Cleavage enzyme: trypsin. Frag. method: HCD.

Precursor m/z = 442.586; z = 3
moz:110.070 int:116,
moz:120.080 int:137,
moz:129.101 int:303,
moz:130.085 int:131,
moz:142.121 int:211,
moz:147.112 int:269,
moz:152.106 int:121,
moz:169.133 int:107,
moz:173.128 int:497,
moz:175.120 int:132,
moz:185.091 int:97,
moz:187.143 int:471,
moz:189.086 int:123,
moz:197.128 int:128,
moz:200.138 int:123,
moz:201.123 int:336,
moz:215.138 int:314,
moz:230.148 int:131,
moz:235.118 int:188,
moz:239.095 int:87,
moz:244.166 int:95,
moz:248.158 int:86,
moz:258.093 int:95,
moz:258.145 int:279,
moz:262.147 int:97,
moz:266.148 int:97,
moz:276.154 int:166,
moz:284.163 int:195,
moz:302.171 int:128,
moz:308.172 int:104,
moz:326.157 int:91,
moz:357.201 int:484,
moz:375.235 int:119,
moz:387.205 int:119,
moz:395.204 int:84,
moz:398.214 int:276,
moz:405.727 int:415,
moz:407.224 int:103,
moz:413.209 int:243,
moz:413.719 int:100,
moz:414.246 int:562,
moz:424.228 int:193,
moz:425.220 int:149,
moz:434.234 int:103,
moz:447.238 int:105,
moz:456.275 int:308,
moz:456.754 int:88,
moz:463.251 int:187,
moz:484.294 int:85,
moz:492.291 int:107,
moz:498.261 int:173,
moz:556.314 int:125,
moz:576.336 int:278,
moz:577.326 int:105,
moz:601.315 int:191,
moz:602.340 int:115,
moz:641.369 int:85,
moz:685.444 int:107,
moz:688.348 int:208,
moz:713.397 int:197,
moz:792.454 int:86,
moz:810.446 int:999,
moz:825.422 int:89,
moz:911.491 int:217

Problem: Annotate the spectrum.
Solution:
147.112: y1
248.158: y2
463.251: y5
576.336: y6
713.397: y7
357.201: y7^2
810.446: y8
405.727: y8^2
911.491: y9
556.314: y11^2
215.138: b2
302.171: b3
129.101: y1-18
130.085: y1-17
230.148: y2-18
447.238: y9-18^2
197.128: b2-18
284.163: b3-18
187.143: a2
173.128: int. SI-28
189.086: int. TS
201.123: int. SI
235.118: int. PH
258.145: int. LGS
308.172: int. HLG
395.204: int. HLGS
110.070: imm(H)

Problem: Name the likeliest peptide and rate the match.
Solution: LTSITPHLGSATK - very strong

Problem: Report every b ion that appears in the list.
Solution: b2 and b3.